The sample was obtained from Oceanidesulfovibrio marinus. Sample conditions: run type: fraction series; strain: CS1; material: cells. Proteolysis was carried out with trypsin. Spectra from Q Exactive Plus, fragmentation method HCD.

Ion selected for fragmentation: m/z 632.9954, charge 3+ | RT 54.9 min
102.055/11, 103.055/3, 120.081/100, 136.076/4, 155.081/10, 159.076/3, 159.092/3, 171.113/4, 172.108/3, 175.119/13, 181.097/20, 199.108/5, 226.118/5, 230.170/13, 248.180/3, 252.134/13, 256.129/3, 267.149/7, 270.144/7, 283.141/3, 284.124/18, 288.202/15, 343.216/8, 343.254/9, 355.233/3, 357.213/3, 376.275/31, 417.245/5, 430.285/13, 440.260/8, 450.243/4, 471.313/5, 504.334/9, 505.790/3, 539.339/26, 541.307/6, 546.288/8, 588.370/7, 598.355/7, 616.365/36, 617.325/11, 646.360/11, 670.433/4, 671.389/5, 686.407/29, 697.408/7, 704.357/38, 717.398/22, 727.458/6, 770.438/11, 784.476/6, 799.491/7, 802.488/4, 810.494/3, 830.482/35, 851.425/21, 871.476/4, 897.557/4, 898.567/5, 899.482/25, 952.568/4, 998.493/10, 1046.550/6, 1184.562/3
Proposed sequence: [TMT6plex]-ISWPGEFFSAEEIR, confident
Modifications: a TMT 6/10/11-plex tag on the N-terminus | Elemental formula: C86[13C]4H130N19[15N]O25 | Precursor mass error: +1.2 ppm | Share of listed intensity explained: 53% | Bond coverage: 13 of 13 | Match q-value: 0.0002 | Neutral mass: 1895.964 Da
Annotated peaks:
102.055 → immonium E
120.081 → immonium F
155.081 → int(PG)
159.076 → int(SA)
159.092 → immonium W
175.119 → y1
230.170 → tag ion
284.124 → int(PGE)
288.202 → y2
343.254 → b1
417.245 → y3
430.285 → b2
546.288 → y4
588.370 → a3
598.355 → b3-H2O
616.365 → b3
617.325 → y5
704.357 → y6
770.438 → b5
851.425 → y7
899.482 → b6
998.493 → y8
1046.550 → b7
1184.562 → y10